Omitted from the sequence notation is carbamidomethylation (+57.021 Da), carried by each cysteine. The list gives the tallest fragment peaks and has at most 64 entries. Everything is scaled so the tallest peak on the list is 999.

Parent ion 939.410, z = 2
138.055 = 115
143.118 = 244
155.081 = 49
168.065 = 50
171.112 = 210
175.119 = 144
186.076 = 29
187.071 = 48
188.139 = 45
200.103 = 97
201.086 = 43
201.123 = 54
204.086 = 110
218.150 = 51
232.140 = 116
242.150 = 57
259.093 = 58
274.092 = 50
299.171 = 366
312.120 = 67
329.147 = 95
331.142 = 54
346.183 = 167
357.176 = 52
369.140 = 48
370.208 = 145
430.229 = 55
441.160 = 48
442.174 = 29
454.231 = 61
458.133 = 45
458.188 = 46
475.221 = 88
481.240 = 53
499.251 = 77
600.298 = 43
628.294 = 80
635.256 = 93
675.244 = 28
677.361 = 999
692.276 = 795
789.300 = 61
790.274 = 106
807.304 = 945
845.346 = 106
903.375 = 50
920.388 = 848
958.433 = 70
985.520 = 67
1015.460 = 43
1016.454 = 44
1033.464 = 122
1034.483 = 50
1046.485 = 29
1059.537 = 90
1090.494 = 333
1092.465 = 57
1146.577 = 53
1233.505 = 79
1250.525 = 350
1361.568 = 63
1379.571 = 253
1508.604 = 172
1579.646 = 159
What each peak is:
| m/z | ion |
|---|---|
| 175.119 | y1 |
| 232.140 | y2 |
| 346.183 | y3 |
| 475.221 | y4 |
| 635.256 | y5 |
| 692.276 | y6 |
| 807.304 | y7 |
| 920.388 | y8 |
| 1033.464 | y9 |
| 1090.494 | y10 |
| 1250.525 | y11 |
| 1379.571 | y12 |
| 1508.604 | y13 |
| 1579.646 | y14 |
| 171.112 | b2 |
| 299.171 | b3 |
| 370.208 | b4 |
| 499.251 | b5 |
| 628.294 | b6 |
| 845.346 | b8 |
| 958.433 | b9 |
| 675.244 | y6-NH3 |
| 789.300 | y7-H2O |
| 790.274 | y7-NH3 |
| 1015.460 | y9-H2O |
| 1016.454 | y9-NH3 |
| 1233.505 | y11-NH3 |
| 481.240 | b5-H2O |
| 143.118 | a2 |
| 600.298 | a6 |
| 200.103 | int. QA |
| 201.086 | int. AE |
| 242.150 | int. LQ |
| 259.093 | int. EE |
| 329.147 | int. QAE |
| 331.142 | int. CGI |
| 458.188 | int. QAEE |
Plausible peptides: {"GLQAEECGILN[+0.9840]GCENGR": "99%"}
Elemental formula: C73H120N24O30S2
Theoretical neutral mass: 1876.8044 Da
Explained intensity: 73%
Order not fixed by the main ion series: G1-L2

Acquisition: Organism(s): Homo sapiens. Conditions of this sample: material: urine; clinical group: healthy; extract: protein fraction (ultrafiltration retentate, digested); fraction: fraction 3-5; method: LC-MS/MS, Q Exactive. Fragmentation type: HCD.